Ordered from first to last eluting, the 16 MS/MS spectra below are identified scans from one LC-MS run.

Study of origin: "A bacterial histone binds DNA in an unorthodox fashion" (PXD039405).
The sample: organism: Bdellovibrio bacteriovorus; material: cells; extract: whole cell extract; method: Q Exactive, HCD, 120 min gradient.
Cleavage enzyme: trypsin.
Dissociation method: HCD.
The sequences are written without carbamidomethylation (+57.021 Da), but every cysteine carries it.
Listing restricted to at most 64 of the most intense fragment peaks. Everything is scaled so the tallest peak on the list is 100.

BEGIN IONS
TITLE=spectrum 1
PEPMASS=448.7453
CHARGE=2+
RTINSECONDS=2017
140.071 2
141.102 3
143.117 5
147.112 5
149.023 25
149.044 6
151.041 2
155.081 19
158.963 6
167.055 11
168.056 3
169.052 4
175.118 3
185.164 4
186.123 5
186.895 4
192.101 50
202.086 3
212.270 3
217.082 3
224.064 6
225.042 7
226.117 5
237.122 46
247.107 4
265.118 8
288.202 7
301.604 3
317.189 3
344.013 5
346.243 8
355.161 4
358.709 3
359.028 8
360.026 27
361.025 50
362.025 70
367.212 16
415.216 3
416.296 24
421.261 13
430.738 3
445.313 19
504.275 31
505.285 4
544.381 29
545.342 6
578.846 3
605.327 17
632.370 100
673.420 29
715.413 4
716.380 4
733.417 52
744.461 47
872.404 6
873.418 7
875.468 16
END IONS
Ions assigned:
m/z 147.112: y1
m/z 237.122: a2
m/z 247.107: b2-H2O
m/z 265.118: b2
m/z 367.212: y6²⁺
m/z 416.296: y3
m/z 545.342: y4
m/z 632.370: y5
m/z 715.413: y6-H2O
m/z 733.417: y6
Candidates:
  YTSELRK - 0.98
Bonds covered: 5 of 6
Source protein: FHA domain-containing protein (Bd0474, Q6MQJ2)
Residues: 610-616

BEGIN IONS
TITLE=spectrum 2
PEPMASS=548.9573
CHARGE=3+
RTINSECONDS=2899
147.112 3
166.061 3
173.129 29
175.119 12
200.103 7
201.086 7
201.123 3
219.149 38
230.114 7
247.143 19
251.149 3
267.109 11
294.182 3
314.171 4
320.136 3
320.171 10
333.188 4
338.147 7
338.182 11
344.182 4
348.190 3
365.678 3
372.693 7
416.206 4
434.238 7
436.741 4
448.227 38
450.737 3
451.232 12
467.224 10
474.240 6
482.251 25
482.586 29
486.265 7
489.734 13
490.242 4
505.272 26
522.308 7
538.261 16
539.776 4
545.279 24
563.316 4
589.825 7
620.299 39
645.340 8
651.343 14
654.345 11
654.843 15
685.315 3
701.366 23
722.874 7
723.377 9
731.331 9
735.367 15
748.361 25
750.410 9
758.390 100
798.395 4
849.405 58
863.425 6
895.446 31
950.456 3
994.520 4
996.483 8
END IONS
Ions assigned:
m/z 173.129: a2
m/z 175.119: y1
m/z 201.086: int. EA
m/z 201.123: b2
m/z 251.149: int. LH
m/z 267.109: int. HE
m/z 314.171: int. EAL
m/z 320.136: int. HEA-H2O
m/z 320.171: b3-H2O
m/z 338.147: int. HEA
m/z 338.182: b3
m/z 448.227: y9²⁺
m/z 451.232: int. LHEA
m/z 467.224: b4
m/z 474.240: y4
m/z 482.251: y14³⁺
m/z 482.586: y14³⁺ iso1
m/z 538.261: b5
m/z 545.279: y5
m/z 589.825: y12²⁺
m/z 645.340: y13-H2O²⁺
m/z 651.343: b6
m/z 654.345: y13²⁺
m/z 654.843: y13²⁺ iso1
m/z 701.366: y7
m/z 722.874: y14²⁺
m/z 723.377: y14²⁺ iso1
m/z 750.410: b7
m/z 758.390: y8
m/z 895.446: y9
m/z 994.520: y10
Candidates:
  SLHEALVHGGVANNAR - 0.99
Bonds covered: 11 of 15
Source protein: CTP synthase (pyrG, Q6MPP0)
Residues: 307-322
Probably co-isolated: VFTQDATTGR, 2+, precursor 548.27. Ions: b2 247.143, y3 333.188, b3 348.190, y4 434.238, y5 505.272, y6 620.299, y7 748.361, y8 849.405

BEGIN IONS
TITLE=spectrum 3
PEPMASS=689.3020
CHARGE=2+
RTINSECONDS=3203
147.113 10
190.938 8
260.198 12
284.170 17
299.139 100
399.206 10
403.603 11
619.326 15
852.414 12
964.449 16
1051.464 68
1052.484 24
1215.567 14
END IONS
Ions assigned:
m/z 147.113: y1
m/z 284.170: y2
m/z 299.139: a2
m/z 399.206: y3
m/z 964.449: y8
m/z 1051.464: y9
Candidates:
  YYSESFTTDHK - 0.99
Bonds covered: 5 of 10
Source protein: Uncharacterized protein (B9G79_08075, A0A1Z3N7Y7)
Residues: 209-219

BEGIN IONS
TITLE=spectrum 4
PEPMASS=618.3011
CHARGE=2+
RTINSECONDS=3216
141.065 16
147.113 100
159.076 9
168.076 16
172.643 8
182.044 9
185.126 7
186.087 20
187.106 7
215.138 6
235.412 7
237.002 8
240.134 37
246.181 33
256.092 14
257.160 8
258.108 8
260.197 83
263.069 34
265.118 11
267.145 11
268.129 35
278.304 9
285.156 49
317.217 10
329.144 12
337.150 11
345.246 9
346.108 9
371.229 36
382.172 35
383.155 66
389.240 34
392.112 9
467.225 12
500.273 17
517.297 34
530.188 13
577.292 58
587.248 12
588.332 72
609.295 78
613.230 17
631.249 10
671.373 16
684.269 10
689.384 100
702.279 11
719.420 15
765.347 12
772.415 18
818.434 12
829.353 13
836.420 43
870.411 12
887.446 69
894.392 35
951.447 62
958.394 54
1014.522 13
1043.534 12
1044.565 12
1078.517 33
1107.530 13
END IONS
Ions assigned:
m/z 147.113: y1
m/z 168.076: b2-H2O
m/z 186.087: b2
m/z 257.160: a3
m/z 258.108: int. QE
m/z 260.197: y2
m/z 263.069: int. DM(+15.99)
m/z 267.145: b3-H2O
m/z 268.129: b3-NH3
m/z 285.156: b3
m/z 329.144: int. AQE
m/z 371.229: y3-H2O
m/z 382.172: b4-H2O
m/z 383.155: b4-NH3
m/z 389.240: y3
m/z 467.225: y8-H2O²⁺
m/z 500.273: y4-NH3
m/z 517.297: y4
m/z 530.188: b5-NH3
m/z 588.332: y5
m/z 609.295: precursor-H2O²⁺
m/z 671.373: y6-H2O
m/z 689.384: y6
m/z 702.279: b7-NH3
m/z 772.415: y7-CH4SO
m/z 829.353: b8-H2O
m/z 836.420: y7
m/z 887.446: y8-CH4SO
m/z 951.447: y8
m/z 958.394: b9-H2O
m/z 1043.534: y10-CH4SO
m/z 1107.530: y10
Candidates:
  QGVDM(+15.99)TAQELK - 0.99
Bonds covered: 10 of 10
Source protein: Protein GrpE (grpE, Q6MGQ3)
Residues: 96-106

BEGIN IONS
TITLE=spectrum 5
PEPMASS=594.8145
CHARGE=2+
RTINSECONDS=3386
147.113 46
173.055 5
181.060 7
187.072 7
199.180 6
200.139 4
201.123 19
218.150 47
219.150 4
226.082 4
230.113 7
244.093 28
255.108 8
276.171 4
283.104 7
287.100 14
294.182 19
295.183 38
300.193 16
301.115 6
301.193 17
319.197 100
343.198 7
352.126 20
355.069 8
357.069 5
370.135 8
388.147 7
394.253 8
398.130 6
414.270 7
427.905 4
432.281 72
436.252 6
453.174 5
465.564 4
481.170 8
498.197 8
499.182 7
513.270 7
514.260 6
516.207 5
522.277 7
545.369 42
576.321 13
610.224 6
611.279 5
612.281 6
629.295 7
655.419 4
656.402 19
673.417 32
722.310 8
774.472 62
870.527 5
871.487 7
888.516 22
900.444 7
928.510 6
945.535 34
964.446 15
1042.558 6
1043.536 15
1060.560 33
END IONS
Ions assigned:
m/z 147.113: y1
m/z 173.055: int. DG
m/z 187.072: int. AD
m/z 200.139: y2-H2O
m/z 201.123: y2-NH3
m/z 218.150: y2
m/z 226.082: b3-H2O
m/z 230.113: int. TQ
m/z 244.093: b3
m/z 283.104: b4-H2O
m/z 287.100: int. DGN
m/z 301.115: b4
m/z 319.197: y3
m/z 343.198: int. TQI
m/z 388.147: int. DGNT
m/z 398.130: b5-NH3
m/z 414.270: y4-H2O
m/z 432.281: y4
m/z 436.252: y8-NH3²⁺
m/z 498.197: b6-H2O
m/z 499.182: b6-NH3
m/z 516.207: b6
m/z 522.277: y10-NH3²⁺
m/z 545.369: y5
m/z 655.419: y6-H2O
m/z 656.402: y6-NH3
m/z 774.472: y7
m/z 871.487: y8-NH3
m/z 888.516: y8
m/z 928.510: y9-NH3
m/z 945.535: y9
m/z 1042.558: y10-H2O
m/z 1043.536: y10-NH3
m/z 1060.560: y10
Candidates:
  GADGNTQILTAK - 0.99
Bonds covered: 10 of 11
Source protein: Dihydrolipoyl dehydrogenase (lpdA, Q6MJP0)
Residues: 129-140

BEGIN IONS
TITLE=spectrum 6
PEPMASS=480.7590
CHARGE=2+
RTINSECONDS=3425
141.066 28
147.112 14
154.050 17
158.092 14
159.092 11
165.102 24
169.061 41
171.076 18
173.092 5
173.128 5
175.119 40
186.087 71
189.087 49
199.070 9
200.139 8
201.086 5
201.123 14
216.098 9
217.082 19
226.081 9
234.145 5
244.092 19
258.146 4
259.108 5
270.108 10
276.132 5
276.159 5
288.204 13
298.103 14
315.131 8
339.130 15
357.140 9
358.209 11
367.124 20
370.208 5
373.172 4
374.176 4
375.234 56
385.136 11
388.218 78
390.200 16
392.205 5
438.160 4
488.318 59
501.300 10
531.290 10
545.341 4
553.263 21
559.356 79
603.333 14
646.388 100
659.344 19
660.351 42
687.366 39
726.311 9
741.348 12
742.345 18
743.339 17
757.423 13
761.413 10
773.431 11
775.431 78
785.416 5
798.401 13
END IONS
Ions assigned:
m/z 158.092: a2
m/z 169.061: b2-NH3
m/z 173.128: int. IS-CO
m/z 175.119: y1
m/z 186.087: b2
m/z 189.087: int. ES-CO
m/z 199.070: int. ES-H2O
m/z 201.123: int. IS
m/z 216.098: int. NE-CO
m/z 217.082: int. ES
m/z 226.081: int. NE-H2O
m/z 244.092: int. NE
m/z 288.204: y2
m/z 298.103: b3-NH3
m/z 315.131: b3
m/z 358.209: y3-NH3
m/z 375.234: y3
m/z 385.136: b4-NH3
m/z 388.218: y7²⁺
m/z 488.318: y4
m/z 559.356: y5
m/z 646.388: y6
m/z 757.423: y7-H2O
m/z 775.431: y7
Candidates:
  ANESAISLR - 0.99
Bonds covered: 7 of 8
Source protein: ABC-type organic solvent transport system ATP-binding protein (Bd3121, Q6MIN2)
Residues: 2-10

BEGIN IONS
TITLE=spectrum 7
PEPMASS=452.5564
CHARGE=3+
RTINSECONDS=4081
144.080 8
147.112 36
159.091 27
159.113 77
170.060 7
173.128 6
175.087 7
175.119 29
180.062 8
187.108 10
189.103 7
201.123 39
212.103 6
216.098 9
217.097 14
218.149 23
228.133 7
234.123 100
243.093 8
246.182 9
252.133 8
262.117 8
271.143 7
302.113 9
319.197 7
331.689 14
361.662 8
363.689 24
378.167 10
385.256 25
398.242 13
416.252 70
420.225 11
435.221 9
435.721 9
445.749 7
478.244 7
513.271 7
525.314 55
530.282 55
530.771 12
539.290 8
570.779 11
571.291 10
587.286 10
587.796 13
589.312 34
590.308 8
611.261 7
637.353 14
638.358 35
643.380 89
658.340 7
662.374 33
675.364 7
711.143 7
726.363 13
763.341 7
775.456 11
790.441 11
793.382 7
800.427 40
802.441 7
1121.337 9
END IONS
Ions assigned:
m/z 159.091: imm(W)
m/z 175.119: y1
m/z 216.098: b2
m/z 331.689: y6-CH4SO²⁺
m/z 363.689: y6²⁺
m/z 385.256: y3
m/z 525.314: y5-CH4SO
m/z 570.779: y9²⁺
m/z 589.312: y5
m/z 662.374: y6-CH4SO
m/z 726.363: y6
m/z 775.456: y7-CH4SO
Candidates:
  TNWDLHGM(+15.99)PIR - 0.99
Bonds covered: 5 of 10
Source protein: GTPase Der (der, A0A1Z3N8K0)
Residues: 425-435

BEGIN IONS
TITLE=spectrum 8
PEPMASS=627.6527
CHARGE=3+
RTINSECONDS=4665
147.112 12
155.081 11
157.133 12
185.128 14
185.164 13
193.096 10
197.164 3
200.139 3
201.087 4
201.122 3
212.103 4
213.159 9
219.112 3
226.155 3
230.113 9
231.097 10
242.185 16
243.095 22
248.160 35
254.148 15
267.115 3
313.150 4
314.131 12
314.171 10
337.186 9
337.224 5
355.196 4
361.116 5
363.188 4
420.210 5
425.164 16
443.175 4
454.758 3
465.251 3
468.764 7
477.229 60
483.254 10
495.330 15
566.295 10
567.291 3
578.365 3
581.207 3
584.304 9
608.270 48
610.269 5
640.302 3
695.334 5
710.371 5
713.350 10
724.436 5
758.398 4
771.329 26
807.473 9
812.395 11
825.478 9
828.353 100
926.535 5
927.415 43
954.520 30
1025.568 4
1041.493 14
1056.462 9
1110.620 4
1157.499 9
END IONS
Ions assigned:
m/z 147.112: y1
m/z 155.081: int. PG
m/z 201.122: int. VT
m/z 230.113: y5-H2O²⁺
m/z 231.097: int. TE
m/z 242.185: b2
m/z 248.160: y2
m/z 254.148: int. PGV
m/z 355.196: int. PGVT
m/z 361.116: int. MGGD
m/z 363.188: y3
m/z 420.210: y4
m/z 468.764: b9-H2O²⁺
m/z 477.229: y5
m/z 483.254: int. PGVTQ
m/z 495.330: b5
m/z 578.365: b6-H2O
m/z 584.304: int. PGVTQT
m/z 608.270: y6
m/z 724.436: b7
m/z 771.329: y7
m/z 807.473: b8-H2O
m/z 825.478: b8
m/z 828.353: y8
m/z 927.415: y9
m/z 954.520: b9
m/z 1056.462: y10
m/z 1110.620: b11
m/z 1157.499: y11
Candidates:
  KLPGVTQTEVGYMGGDTK - 0.99
Bonds covered: 13 of 17
Source protein: Peptide methionine sulfoxide reductase MsrA (msrA, Q6MP12)
Residues: 55-72

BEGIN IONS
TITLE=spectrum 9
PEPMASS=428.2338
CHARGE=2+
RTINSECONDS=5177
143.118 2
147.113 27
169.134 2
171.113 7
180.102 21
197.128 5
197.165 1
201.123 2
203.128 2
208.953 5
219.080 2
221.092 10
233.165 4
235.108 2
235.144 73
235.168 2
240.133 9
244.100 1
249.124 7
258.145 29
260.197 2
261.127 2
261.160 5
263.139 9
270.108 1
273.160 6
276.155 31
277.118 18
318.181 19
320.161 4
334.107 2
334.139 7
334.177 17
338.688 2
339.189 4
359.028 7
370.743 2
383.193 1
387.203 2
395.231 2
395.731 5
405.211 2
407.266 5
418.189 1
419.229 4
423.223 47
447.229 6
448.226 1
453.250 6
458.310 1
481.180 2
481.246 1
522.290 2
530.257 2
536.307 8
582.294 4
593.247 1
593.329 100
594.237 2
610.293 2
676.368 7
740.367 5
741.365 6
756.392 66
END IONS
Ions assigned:
m/z 143.118: int. GL-CO
m/z 147.113: y1
m/z 171.113: int. GL
m/z 221.092: int. YG
m/z 233.165: int. LF-CO
m/z 235.144: a2
m/z 249.124: int. FE-CO
m/z 258.145: y2-H2O
m/z 261.160: int. LF
m/z 263.139: b2
m/z 276.155: y2
m/z 277.118: int. FE
m/z 318.181: int. GLF
m/z 320.161: b3
m/z 334.177: int. YGL
m/z 405.211: y3-H2O
m/z 419.229: precursor-H2O²⁺
m/z 423.223: y3
m/z 481.246: int. YGLF
m/z 536.307: y4
m/z 593.329: y5
m/z 756.392: y6
Candidates:
  VYGLFEK - 0.99
Bonds covered: 6 of 6
Source protein: NADH-quinone oxidoreductase subunit C/D (nuoC, Q6MIR5)
Residues: 307-313

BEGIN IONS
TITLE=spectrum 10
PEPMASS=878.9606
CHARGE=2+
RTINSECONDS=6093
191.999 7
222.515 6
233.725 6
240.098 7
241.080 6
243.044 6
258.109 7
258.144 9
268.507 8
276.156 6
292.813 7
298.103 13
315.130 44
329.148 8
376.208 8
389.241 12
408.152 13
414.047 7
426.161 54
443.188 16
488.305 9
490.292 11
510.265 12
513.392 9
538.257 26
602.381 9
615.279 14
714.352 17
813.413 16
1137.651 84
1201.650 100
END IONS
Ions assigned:
m/z 240.098: int. EQ-H2O
m/z 258.109: int. EQ
m/z 258.144: y2-H2O
m/z 276.156: y2
m/z 298.103: b3-NH3
m/z 315.130: b3
m/z 389.241: y3
m/z 426.161: b4-NH3
m/z 443.188: b4
m/z 488.305: y4
m/z 538.257: b5-H2O
m/z 615.279: int. PEQM(+15.99)I
m/z 714.352: int. PEQM(+15.99)IV
m/z 1137.651: y10-CH4SO
m/z 1201.650: y10
Candidates:
  QGEQIPEQM(+15.99)IVVLEK - 0.90
Bonds covered: 6 of 14

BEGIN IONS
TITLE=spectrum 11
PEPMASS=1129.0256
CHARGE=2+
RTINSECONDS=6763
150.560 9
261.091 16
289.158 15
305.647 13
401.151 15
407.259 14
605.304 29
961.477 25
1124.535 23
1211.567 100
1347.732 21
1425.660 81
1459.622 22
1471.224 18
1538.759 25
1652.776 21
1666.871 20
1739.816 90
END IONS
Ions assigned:
m/z 261.091: b2
m/z 401.151: b4-H2O
m/z 605.304: y6
m/z 961.477: y9
m/z 1124.535: y10
m/z 1211.567: y11
m/z 1425.660: y13
m/z 1538.759: y14
m/z 1652.776: b15
m/z 1739.816: y16
Candidates:
  MESAVSNLDVSYENLSAANSR - 0.90
Bonds covered: 8 of 20

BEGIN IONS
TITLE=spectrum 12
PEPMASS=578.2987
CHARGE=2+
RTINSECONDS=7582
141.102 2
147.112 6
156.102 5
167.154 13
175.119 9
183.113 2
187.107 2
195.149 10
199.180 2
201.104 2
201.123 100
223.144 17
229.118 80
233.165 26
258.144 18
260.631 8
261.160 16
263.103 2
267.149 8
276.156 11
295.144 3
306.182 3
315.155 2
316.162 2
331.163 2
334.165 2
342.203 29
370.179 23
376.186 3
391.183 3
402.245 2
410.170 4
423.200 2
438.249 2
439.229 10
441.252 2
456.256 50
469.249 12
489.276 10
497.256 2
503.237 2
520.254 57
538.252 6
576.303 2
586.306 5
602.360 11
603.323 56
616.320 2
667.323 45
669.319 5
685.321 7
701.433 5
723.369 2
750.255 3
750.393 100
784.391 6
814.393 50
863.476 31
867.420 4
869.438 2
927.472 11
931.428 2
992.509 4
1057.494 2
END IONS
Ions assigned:
m/z 175.119: y1
m/z 201.123: a2
m/z 229.118: b2
m/z 233.165: int. IF-CO
m/z 260.631: y4²⁺
m/z 261.160: int. IF
m/z 267.149: int. FF-CO
m/z 295.144: int. FF
m/z 334.165: y5²⁺
m/z 342.203: b3
m/z 423.200: y3
m/z 456.256: y4-CH4SO
m/z 520.254: y4
m/z 603.323: y5-CH4SO
m/z 667.323: y5
m/z 750.393: y6-CH4SO
m/z 814.393: y6
m/z 863.476: y7-CH4SO
m/z 927.472: y7
Candidates:
  DIIFFPTM(+15.99)R - 0.99
Bonds covered: 6 of 8
Source protein: Lysine--tRNA ligase (lysS, A0A150WCT3)
Residues: 481-489

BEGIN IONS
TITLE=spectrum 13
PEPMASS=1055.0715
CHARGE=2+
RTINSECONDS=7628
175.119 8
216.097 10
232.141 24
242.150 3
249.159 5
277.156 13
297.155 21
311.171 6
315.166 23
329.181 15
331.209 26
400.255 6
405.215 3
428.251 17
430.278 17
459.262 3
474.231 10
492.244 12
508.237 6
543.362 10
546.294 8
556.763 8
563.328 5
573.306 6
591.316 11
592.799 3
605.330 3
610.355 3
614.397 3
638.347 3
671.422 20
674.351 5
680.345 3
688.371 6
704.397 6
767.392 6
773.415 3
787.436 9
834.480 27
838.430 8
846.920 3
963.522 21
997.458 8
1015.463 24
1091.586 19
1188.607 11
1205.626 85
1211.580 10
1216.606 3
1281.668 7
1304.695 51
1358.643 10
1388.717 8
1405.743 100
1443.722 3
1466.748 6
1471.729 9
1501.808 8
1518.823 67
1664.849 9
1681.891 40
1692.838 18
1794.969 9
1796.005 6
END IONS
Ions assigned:
m/z 175.119: y1
m/z 216.097: int. SQ
m/z 232.141: y2
m/z 242.150: int. QL
m/z 249.159: int. LY-CO
m/z 277.156: int. LY
m/z 297.155: b3-H2O
m/z 311.171: int. SQL-H2O
m/z 315.166: b3
m/z 329.181: int. SQL
m/z 331.209: y3
m/z 400.255: a4
m/z 405.215: int. QLY
m/z 428.251: b4
m/z 430.278: y4
m/z 492.244: int. SQLY
m/z 543.362: y5
m/z 546.294: y10²⁺
m/z 573.306: b5-H2O
m/z 591.316: b5
m/z 614.397: y6
m/z 671.422: y7
m/z 704.397: b6
m/z 787.436: b7-H2O
m/z 834.480: y8
m/z 963.522: y9
m/z 1091.586: y10
m/z 1188.607: y11-NH3
m/z 1205.626: y11
m/z 1304.695: y12
m/z 1388.717: y13-NH3
m/z 1405.743: y13
m/z 1501.808: y14-NH3
m/z 1518.823: y14
m/z 1664.849: y15-NH3
m/z 1681.891: y15
m/z 1794.969: y16
Candidates:
  VSQLYLTVNQEYGALVVGR - 0.99
Bonds covered: 16 of 18
Source protein: Alginate export domain-containing protein (B9G79_02685, A0A1Z3N565)
Residues: 120-138

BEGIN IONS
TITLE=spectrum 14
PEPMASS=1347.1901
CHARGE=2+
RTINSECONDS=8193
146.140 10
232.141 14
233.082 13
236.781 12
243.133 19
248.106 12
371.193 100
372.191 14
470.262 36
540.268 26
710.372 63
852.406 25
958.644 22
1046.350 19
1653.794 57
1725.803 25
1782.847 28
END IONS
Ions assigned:
m/z 243.133: b2
m/z 371.193: b3
m/z 470.262: b4
m/z 540.268: y4
m/z 710.372: y6
m/z 1653.794: y14
Candidates:
  IEQVLTDLGAWVNSDQTLGITEYK - 0.90
Bonds covered: 6 of 23
Source protein: DNA gyrase subunit B (gyrB, Q6MRR8)
Residues: 627-650

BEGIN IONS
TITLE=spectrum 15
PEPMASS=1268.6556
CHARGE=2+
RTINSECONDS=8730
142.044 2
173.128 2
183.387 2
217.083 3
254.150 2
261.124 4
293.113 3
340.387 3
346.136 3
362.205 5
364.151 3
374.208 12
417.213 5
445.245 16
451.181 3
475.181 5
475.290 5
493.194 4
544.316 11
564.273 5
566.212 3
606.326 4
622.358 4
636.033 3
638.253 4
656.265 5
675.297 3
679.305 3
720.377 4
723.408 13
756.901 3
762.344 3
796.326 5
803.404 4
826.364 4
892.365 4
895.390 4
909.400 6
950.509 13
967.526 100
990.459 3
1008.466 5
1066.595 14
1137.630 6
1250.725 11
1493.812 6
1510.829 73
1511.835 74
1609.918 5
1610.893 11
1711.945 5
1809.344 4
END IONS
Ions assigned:
m/z 217.083: int. DT
m/z 261.124: int. PY
m/z 293.113: int. EY
m/z 346.136: b3-H2O
m/z 362.205: y3
m/z 364.151: b3
m/z 374.208: int. PYL
m/z 445.245: int. PYLA
m/z 451.181: int. TEYG
m/z 475.181: b4-H2O
m/z 475.290: y4
m/z 493.194: b4
m/z 544.316: int. PYLAV
m/z 622.358: y5
m/z 638.253: b5-H2O
m/z 656.265: b5
m/z 720.377: int. PFTFLN
m/z 723.408: y6
m/z 826.364: b7
m/z 909.400: b8-H2O
m/z 950.509: y8-NH3
m/z 967.526: y8
m/z 1008.466: b9-H2O
m/z 1066.595: y9
m/z 1137.630: y10
m/z 1250.725: y11
m/z 1493.812: y13-NH3
m/z 1510.829: y13
m/z 1511.835: y13 iso1
m/z 1609.918: y14
Candidates:
  FDTEYGLTVPYLAVPFTFLNTK - 0.99
Bonds covered: 14 of 21
Source protein: Transporter (B9G79_10295, A0A1Z3N8Y2)
Residues: 127-148

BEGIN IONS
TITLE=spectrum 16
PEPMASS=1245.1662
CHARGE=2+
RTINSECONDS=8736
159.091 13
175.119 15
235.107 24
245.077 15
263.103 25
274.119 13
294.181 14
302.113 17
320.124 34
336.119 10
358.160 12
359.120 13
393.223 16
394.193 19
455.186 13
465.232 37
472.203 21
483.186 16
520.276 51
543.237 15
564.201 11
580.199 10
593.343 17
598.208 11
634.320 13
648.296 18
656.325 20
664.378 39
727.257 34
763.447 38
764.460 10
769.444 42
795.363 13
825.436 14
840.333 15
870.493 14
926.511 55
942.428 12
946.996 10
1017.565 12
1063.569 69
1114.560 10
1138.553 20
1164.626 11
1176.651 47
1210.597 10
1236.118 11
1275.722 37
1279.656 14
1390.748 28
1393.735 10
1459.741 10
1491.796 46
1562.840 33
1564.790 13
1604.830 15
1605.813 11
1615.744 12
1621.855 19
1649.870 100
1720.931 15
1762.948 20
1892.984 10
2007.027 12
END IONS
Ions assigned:
m/z 472.203: b4
m/z 656.325: b6
m/z 769.444: y7
m/z 870.493: y8
m/z 1017.565: y9
m/z 1164.626: y10
m/z 1279.656: y11
m/z 1604.830: y14-NH3
m/z 1621.855: y14
m/z 1720.931: y15
Candidates:
  INDEIALVQTLDFFTPIVDTPK - 0.90
Bonds covered: 9 of 21
Source protein: Selenide, water dikinase (selD, Q6MK42)
Residues: 57-78
Probably co-isolated: DFGYDEISATDVLHYVASIFAR, 2+, precursor 1245.10. Ions: y1 175.119, b2 263.103, b3 320.124, y3 393.223, b4 483.186, y5 593.343, y6 664.378, b6 727.257, y7 763.447, y8 926.511, y9 1063.569, y10 1176.651, y11 1275.722, y12 1390.748, y13 1491.796, y14 1562.840, y15 1649.870, y16 1762.948, y18 2007.027